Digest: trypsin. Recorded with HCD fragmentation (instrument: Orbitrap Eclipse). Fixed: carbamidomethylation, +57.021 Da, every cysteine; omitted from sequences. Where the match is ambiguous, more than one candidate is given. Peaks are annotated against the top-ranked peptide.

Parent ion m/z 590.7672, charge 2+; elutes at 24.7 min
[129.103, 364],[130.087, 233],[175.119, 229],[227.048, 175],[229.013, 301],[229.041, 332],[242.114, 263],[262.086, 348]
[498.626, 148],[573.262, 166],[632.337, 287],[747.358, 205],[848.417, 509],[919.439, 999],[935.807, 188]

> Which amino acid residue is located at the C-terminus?
Arginine (R).

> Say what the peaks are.
- 175.119: y1 +R
- 632.337: y5
- 747.358: y6 +D
- 848.417: y7 +T
- 919.439: y8 +A
- 262.086: b2 +TC

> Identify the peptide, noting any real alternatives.
TCATDTENIR
Match probability: 0.99